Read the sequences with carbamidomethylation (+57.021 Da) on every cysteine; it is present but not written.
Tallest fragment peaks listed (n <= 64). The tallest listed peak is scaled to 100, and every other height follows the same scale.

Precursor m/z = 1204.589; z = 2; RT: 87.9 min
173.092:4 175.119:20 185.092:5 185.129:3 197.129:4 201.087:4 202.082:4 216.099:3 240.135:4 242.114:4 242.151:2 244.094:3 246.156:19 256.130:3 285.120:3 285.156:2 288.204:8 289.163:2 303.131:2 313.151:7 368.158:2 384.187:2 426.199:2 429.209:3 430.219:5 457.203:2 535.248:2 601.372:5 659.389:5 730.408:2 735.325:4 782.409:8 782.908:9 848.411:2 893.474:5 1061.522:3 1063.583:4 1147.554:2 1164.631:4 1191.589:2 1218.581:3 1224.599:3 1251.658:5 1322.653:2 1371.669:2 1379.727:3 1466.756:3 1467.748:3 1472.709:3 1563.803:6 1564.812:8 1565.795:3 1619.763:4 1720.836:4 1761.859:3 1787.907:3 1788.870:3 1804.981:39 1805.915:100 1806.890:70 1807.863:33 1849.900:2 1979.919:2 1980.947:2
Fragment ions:
y1 +R	175.119
y2 +N	289.163
y5 +KLE	659.389
y9	1061.522
y10 +Y	1224.599
y11 +F	1371.669
y12 +T	1472.709
y13 +F	1619.763
y14 +T	1720.836
y16 +MQ	1979.919
b3 +AGS	216.099
b5 +NV	429.209
Rank 1: AGSNVMQTFTFYASEDKLENR [fairly confident]
Calculated monoisotopic mass: 2407.1114 Da
From protein: Betaine--homocysteine S-methyltransferase 1 (BHMT, A0ABI7YFE4)
Protein's organism: Felis catus
Measured neutral mass: 2407.163 Da
Residues the ladder does not order: A1-S3, N4-V5, M6-Q7, A13-D16, K17-E19

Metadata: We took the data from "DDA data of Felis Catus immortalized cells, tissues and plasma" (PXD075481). Sample species: Felis catus. Recorded for this sample: material: brain tissue; health: healthy. Protease used: trypsin. The peptide ions were fragmented by HCD; the mass spectrometer was Q Exactive HF.